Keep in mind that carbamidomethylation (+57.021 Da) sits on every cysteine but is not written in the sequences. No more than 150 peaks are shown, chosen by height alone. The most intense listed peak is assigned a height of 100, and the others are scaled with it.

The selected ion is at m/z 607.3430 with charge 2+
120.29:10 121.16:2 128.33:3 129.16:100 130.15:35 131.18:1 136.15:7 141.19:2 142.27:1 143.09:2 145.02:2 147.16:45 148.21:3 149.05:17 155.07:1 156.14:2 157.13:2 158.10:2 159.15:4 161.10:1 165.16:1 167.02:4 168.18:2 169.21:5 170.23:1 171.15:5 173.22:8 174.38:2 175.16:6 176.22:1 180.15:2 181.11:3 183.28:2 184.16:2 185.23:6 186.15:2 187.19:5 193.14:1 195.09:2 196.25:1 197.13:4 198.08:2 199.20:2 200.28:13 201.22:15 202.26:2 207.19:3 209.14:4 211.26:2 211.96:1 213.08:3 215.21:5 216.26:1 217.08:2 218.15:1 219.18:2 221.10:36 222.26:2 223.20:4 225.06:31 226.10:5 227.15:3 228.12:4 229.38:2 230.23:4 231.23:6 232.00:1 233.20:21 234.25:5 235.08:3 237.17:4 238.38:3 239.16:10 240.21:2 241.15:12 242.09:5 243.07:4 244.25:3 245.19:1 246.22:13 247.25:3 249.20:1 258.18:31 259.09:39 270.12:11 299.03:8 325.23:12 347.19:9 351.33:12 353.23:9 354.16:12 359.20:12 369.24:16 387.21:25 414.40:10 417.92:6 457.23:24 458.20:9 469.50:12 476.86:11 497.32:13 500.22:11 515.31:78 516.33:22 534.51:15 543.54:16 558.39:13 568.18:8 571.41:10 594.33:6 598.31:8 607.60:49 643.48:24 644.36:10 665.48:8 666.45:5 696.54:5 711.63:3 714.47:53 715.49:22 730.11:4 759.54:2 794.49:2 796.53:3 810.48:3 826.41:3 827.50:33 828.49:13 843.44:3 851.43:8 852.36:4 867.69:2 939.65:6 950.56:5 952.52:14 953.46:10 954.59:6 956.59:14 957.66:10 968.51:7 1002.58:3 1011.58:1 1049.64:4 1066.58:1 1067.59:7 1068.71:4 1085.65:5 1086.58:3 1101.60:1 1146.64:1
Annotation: no assignments
Potential peptides: not identified

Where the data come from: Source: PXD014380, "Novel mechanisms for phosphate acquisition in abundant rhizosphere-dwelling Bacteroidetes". The biological material was derived from Flavobacterium sp. 316. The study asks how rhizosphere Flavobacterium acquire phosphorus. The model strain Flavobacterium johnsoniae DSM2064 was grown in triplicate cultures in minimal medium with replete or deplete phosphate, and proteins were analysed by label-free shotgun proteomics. Protein digestion was performed with trypsin. Data acquired on Orbitrap Fusion ETD. Fragments were measured at unit resolution, so match them within 0.5 m/z.